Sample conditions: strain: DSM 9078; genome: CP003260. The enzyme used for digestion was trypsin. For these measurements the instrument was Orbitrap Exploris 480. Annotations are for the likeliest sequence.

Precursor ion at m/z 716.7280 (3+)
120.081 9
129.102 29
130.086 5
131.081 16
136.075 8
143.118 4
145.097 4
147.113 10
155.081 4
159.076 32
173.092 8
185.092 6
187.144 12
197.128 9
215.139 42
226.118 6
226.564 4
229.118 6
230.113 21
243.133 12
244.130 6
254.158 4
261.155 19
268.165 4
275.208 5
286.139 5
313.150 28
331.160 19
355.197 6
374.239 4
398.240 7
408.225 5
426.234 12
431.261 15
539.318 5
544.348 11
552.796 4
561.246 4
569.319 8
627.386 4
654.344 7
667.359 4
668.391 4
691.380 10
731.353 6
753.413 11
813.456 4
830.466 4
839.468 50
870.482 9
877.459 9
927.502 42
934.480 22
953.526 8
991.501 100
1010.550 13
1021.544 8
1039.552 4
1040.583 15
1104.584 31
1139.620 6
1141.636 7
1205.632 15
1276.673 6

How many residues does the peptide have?
Its length is 19 residues.

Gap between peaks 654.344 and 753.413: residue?
Delta = 99.069; match: valine (V) (residue mass 99.068).

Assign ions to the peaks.
147.113 (y1); 275.208 (y2); 539.318 (y4); 654.344 (y5); 753.413 (y6); 953.526 (y8); 1010.550 (y9); 839.468 (y15++); 243.133 (b2); 1039.552 (b9); 129.102 (y1-H2O); 130.086 (y1-NH3); 261.155 (y4-H2O++); 830.466 (y15-H2O++); 1021.544 (b9-H2O); 215.139 (a2); 226.118 (internal-VGS-H2O); 244.130 (internal-VGS); 569.319 (internal-PRPFA); 668.391 (internal-PRPFAV); 120.081 (immonium F); 136.075 (immonium Y)

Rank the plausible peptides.
EIIDPRPFAVGSIVDTYKK
Confidence: almost certain
Close rivals: nothing close

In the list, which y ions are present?
y1, y2, y4, y5, y6, y8, y9 and y15.

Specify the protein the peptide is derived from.
GTPase (Ferpe_0985, H9UC52), residues 348 to 366.

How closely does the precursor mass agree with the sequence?
Using the theoretical m/z of 716.7282, one obtains an error of -0.2 ppm.